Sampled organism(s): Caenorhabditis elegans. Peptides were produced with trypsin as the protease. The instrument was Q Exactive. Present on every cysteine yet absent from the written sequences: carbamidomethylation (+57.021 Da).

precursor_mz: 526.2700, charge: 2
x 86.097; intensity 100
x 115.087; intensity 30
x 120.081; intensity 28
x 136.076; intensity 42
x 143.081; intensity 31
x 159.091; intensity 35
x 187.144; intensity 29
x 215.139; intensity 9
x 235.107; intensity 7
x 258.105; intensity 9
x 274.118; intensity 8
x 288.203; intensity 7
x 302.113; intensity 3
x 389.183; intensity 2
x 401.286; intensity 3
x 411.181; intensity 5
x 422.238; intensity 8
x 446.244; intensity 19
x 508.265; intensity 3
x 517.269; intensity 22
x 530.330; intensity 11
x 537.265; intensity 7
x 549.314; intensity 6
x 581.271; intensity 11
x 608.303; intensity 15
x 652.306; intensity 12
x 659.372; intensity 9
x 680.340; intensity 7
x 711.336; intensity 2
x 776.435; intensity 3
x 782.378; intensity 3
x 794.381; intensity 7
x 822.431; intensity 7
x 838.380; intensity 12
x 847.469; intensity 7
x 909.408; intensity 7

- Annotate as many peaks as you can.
  - 288.203: y2 +LR
- 401.286: y3 +L
- 530.330: y4 +E
- 659.372: y5 +E
- 822.431: y6 +Y
- 517.269: prec-18^2
- 86.097: immonium L/I
- 136.076: immonium Y

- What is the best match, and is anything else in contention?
  QTYEELLR
Estimated confidence: 90%
Runners-up: none

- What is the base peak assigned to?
  Ion immonium L/I is the peak at m/z 86.097: the immonium ion of leucine or isoleucine.

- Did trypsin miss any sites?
  Zero missed sites.